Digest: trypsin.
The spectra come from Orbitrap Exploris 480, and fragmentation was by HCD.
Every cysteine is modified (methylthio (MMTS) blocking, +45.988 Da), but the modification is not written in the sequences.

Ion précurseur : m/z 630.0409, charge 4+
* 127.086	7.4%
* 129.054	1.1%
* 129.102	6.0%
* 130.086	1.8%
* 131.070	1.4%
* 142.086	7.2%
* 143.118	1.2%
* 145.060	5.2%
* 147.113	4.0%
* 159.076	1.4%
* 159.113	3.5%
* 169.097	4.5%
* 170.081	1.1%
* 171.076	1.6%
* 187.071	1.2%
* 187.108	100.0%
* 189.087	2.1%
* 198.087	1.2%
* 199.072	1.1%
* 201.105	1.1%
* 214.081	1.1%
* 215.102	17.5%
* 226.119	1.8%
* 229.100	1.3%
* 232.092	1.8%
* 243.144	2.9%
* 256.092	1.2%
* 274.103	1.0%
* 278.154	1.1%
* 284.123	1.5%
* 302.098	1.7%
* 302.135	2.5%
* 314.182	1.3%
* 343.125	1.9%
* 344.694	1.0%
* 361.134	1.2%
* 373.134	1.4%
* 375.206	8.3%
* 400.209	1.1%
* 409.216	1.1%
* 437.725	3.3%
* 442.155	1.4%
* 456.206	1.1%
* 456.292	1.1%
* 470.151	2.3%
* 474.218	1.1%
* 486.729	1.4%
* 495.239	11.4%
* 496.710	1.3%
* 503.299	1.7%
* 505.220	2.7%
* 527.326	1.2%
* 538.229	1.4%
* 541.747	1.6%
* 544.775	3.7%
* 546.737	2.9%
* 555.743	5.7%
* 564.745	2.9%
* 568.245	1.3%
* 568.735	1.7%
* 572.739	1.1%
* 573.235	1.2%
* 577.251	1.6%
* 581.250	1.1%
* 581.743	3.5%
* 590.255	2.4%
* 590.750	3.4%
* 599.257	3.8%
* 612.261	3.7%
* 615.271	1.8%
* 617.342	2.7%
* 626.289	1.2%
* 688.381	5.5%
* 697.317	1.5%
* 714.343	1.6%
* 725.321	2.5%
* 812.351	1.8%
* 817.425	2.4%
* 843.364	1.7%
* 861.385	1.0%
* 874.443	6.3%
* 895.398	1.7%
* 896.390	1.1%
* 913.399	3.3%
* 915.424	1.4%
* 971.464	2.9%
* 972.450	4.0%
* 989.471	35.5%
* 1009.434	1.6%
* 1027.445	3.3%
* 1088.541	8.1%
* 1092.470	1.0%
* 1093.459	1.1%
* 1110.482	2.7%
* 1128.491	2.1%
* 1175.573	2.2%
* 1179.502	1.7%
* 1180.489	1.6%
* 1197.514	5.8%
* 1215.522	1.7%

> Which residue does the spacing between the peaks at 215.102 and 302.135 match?
The interval measures 87.033 and matches serine (S), residue mass 87.032.

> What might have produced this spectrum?
DVSGSELNHSTNTSVN(+0.98)GEANKPMK [0.99]

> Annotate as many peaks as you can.
a2+ = 187.108; y9+ = 989.471; b2+ = 215.102; y9++ = 495.239; y3+ = 375.206; y10+ = 1088.541; y8+ = 874.443; y1-H2O+ = 129.102; b11-NH3++ = 555.743; y6+ = 688.381; int SG = 145.060; y1+ = 147.113; y9-NH3+ = 972.450; y10++ = 544.775; b12-H2O++ = 612.261; y8++ = 437.725; y9-H2O+ = 971.464; int NK = 243.144; y5+ = 617.342; b3+ = 302.135; y7+ = 817.425; y11+ = 1175.573; int ST = 189.087; int SGS = 232.092; y1-NH3+ = 130.086; int N(+0.98)GE = 302.098; y4+ = 503.299; int ST-H2O = 171.076; b3-H2O+ = 284.123; y17++ = 915.424; y9-NH3++ = 486.729; int GE-CO = 159.076; int N(+0.98)GEA = 373.134; int PM = 229.100; int ANK = 314.182; int GE = 187.071; int GSE-H2O = 256.092; int SGSE = 361.134; int PM-CO = 201.105; int SGS-H2O = 214.081; y2+ = 278.154; y7++ = 409.216; y7-H2O++ = 400.209; int GSE = 274.103; y6++ = 344.694